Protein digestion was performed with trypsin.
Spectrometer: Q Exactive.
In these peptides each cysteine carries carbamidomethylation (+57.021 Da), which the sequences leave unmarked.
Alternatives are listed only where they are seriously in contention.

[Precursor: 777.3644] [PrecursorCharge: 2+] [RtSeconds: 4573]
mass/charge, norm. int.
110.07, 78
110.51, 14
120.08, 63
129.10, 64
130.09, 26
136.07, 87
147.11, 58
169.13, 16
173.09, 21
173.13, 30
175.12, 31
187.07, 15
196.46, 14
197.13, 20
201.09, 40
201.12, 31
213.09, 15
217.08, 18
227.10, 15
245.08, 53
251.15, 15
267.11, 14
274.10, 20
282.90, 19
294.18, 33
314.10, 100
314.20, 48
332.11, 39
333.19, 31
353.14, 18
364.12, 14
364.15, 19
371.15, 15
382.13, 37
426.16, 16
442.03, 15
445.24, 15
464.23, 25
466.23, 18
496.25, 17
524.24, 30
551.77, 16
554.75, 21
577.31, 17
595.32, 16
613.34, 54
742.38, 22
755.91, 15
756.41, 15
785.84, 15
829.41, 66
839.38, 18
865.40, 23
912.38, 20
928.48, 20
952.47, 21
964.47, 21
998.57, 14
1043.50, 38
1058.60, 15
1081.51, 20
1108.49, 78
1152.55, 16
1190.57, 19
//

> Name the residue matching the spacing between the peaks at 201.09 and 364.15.
A residue mass of 163.06, that of tyrosine (Y), matches the observed gap of 163.06.

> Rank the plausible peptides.
AEYFDVSEPVQNR
Posterior probability: 99%

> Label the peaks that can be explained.
Imm-F 120.08
Imm-Y 136.07
a(2)+ 173.09
y(1)+ 175.12
b(2)+ 201.09
b(3)+ 364.15
internal YFD 426.16
y(5)+ 613.34
y(6)+ 742.38
y(7)+ 829.41
y(8)+ 928.48
y(9)+ 1043.50
y(10)+ 1190.57

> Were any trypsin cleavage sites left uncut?
There are none.

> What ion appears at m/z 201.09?
The peak at m/z 201.09 belongs to b(2)+, i.e. the first 2 residues (AE), charge 1+.

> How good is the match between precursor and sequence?
m/z (calc) = 777.3652; error = -1.0 ppm.

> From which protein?
Pre-mRNA-splicing factor SYF1 (XAB2, A0A671XFX3), residues 489 to 501.